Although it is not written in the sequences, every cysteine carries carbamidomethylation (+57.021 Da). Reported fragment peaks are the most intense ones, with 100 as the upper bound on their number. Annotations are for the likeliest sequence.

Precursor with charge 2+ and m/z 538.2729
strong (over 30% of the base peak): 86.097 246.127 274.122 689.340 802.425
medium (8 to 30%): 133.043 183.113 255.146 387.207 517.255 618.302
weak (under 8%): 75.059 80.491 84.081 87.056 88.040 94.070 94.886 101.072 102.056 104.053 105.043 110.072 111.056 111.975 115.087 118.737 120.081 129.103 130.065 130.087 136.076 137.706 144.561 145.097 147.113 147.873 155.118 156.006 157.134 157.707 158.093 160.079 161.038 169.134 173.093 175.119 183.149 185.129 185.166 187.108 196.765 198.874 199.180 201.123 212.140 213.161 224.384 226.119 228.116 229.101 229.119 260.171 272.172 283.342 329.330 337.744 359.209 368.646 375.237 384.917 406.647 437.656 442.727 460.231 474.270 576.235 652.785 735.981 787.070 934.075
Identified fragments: 86.097 -> imm(L/I); 104.053 -> imm(M); 133.043 -> a1; 145.097 -> int. AT-CO; 157.134 -> int. IA-CO; 158.093 -> y1-NH3; 173.093 -> int. AT; 175.119 -> y1; 185.129 -> int. IA; 229.101 -> int. MP; 246.127 -> a2; 255.146 -> y2-NH3; 272.172 -> y2; 274.122 -> b2; 359.209 -> a3; 387.207 -> b3; 460.231 -> y4; 517.255 -> y5; 618.302 -> y6; 689.340 -> y7; 802.425 -> y8
Candidates:
  CLIATGGMPR | 0.99
PTMs: only the fixed ones
Formula: C44H78N14O13S2
Calculated monoisotopic mass: 1074.5314 Da
Mass error: -0.2 ppm
Intensity explained: 68%
Bond coverage: 7 of 9
From protein: Apoptosis-inducing factor 1, mitochondrial (aifm1, A0A8C4I295)
Organism: Dicentrarchus labrax
Measured neutral mass: 1074.531 Da

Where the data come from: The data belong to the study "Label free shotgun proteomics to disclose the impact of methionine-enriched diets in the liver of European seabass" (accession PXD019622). Sample from Dicentrarchus labrax. Conditions of this sample: material: liver; time: 85 days of feeding. Proteins were digested with trypsin. What were the spectra measured on? Q Exactive.